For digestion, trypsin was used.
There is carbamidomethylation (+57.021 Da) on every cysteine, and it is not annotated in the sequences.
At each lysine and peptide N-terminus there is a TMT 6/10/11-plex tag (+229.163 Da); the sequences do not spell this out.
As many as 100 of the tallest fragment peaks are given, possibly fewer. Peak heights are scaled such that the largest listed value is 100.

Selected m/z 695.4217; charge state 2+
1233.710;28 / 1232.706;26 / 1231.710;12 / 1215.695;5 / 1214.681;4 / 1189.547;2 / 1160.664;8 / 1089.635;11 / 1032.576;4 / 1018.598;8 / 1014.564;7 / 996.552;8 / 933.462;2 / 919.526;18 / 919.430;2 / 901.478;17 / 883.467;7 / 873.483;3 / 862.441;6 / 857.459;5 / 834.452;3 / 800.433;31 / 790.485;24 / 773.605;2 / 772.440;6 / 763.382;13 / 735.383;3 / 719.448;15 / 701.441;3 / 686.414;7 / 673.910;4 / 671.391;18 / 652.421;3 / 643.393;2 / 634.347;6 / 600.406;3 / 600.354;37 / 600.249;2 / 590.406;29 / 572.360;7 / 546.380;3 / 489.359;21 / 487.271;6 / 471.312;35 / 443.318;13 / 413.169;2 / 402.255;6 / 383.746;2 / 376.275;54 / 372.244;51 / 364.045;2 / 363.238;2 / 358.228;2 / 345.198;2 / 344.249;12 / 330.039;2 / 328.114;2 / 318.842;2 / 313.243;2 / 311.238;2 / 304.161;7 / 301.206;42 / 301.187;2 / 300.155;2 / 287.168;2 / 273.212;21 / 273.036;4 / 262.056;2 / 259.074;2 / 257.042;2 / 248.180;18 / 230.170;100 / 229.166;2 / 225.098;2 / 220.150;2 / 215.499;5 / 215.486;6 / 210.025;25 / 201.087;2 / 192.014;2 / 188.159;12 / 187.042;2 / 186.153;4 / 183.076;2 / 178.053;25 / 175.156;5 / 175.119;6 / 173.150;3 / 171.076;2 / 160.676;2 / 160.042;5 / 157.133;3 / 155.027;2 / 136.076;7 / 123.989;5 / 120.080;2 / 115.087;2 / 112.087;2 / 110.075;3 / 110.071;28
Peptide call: AAVEAETLK, confident
PTMs: only the fixed ones; Formula: C56[13C]8H110N12[15N]2O19; Monoisotopic mass: 1388.8281 Da; Matched intensity: 62%; Backbone bonds with an ion: 8 of 8; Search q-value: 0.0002
Matched peaks: 376.275 -> y1+; 489.359 -> y2+; 590.406 -> y3+; 719.448 -> y4+; 790.485 -> y5+; 919.526 -> y6+; 1018.598 -> y7+; 1089.635 -> y8+; 301.206 -> b1+; 372.244 -> b2+; 471.312 -> b3+; 600.354 -> b4+; 671.391 -> b5+; 800.433 -> b6+; 901.478 -> b7+; 1014.564 -> b8+; 701.441 -> y4-H2O+; 883.467 -> b7-H2O+; 996.552 -> b8-H2O+; 273.212 -> a1+; 344.249 -> a2+; 443.318 -> a3+; 572.360 -> a4+; 643.393 -> a5+; 772.440 -> a6+; 873.483 -> a7+; 686.414 -> precursor-H2O++; 183.076 -> int(EA-H2O); 201.087 -> int(EA); 300.155 -> int(AVE); 230.170 -> cleaved tag